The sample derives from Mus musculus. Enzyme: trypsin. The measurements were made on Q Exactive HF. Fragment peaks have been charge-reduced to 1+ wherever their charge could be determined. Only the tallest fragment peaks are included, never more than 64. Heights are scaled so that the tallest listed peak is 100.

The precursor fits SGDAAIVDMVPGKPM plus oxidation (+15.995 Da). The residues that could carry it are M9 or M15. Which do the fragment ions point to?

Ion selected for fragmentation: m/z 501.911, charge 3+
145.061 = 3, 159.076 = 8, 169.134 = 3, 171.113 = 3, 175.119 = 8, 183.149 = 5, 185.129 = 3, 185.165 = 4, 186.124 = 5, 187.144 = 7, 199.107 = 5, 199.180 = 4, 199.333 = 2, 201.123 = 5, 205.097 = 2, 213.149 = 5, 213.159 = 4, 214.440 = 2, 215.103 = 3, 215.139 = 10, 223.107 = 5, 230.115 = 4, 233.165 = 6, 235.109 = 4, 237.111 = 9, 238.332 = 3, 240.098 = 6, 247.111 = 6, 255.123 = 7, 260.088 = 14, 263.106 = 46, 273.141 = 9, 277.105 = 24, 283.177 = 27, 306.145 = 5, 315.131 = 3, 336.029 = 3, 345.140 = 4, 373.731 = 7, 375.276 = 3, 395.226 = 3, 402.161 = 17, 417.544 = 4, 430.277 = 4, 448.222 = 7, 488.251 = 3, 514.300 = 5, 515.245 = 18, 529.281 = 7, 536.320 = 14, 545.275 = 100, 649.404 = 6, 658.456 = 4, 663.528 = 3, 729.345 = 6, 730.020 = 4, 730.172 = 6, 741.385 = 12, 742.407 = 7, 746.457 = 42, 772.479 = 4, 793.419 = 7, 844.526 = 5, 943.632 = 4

The peptide is SGDAAIVDMVPGKPM(+15.99); the site is M15. Take y2 at 263.106, y5^2 at 273.141 and y5 at 545.275: this evidence fits M15 and not M9.

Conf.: good
Fragment annotation: {"545.275": "y5", "263.106": "y2", "283.177": "internal PGK", "515.245": "b6", "402.161": "b5", "260.088": "b3", "273.141": "y5^2", "448.222": "y4", "729.345": "b8", "199.107": "y2-64", "315.131": "internal GDAA", "145.061": "b2"}